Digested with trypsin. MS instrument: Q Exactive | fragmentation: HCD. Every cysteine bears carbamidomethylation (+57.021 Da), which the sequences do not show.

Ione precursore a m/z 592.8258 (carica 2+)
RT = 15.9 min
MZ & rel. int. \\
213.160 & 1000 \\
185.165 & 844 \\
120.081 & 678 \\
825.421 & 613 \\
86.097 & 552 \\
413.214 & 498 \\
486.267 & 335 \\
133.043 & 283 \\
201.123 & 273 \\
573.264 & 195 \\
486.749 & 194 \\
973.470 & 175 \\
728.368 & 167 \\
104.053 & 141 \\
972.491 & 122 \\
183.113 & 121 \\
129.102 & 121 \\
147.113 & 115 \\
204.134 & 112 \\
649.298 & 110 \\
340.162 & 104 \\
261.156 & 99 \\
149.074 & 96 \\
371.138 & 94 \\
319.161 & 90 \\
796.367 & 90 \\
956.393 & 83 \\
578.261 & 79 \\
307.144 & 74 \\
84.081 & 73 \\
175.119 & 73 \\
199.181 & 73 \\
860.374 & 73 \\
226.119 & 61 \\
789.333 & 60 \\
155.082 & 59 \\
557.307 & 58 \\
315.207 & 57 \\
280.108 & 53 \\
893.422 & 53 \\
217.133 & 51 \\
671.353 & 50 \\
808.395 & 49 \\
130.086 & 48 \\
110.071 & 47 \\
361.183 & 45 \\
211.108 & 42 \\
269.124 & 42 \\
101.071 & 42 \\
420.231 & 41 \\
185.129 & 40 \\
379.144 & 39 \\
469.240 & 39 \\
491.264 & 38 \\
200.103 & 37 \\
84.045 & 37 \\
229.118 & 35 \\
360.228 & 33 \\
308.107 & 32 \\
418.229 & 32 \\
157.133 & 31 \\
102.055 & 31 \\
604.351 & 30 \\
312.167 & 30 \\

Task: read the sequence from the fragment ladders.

The 2+ precursor at m/z 592.8258 corresponds to a neutral mass of 1183.637 Da.

y-ion series, C-terminus onward, starting at 19.018 (water plus a proton):
y1 147.113: +128.095 = K
y2 261.156: +114.043 = N
y4 486.267: +225.111 = maybe P + Q; order not shown
y5 557.307: +71.040 = A
y6 671.353: +114.046 = N
y7 728.368: +57.015 = G
y8 825.421: +97.053 = P
y9 972.491: +147.070 = F
Delta mass, final y ion to intact peptide (MH+): 212.15 = maybe L/I + V; order not shown

The b-ion series, read from the N-terminus, with a start of 1.007 (one proton):
b2 213.160: +212.153 = maybe L/I + V; order not shown
b3 360.228: +147.068 = F

These steps get as far as [gap 212.153]FPGNA[gap 225.111]NK, leaving the gaps open.

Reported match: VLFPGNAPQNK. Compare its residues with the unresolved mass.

Gap 212.153 -> VL (212.152)
Gap 225.111 -> PQ (225.111)
Whole peptide: calculated 1183.635 Da, measured 1183.637.

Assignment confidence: very high
Marked peaks:
ion	m/z
y1 +K	147.113
y2 +N	261.156
y4 +PQ	486.267
y5 +A	557.307
y6 +N	671.353
y7 +G	728.368
y8 +P	825.421
y8(2+)	413.214
y9 +F	972.491
y9(2+)	486.749
b2 +VL	213.160
b3 +F	360.228
y1-H2O	129.102
y1-NH3	130.086
y4-NH3	469.240
y8-NH3	808.395
a2	185.165
PG internal	155.082
PQ internal	226.119
PGN internal	269.124
PQN internal	340.162
immonium Q-NH3	84.045
immonium K-NH3	84.081
immonium L/I	86.097
immonium Q	101.071
immonium F	120.081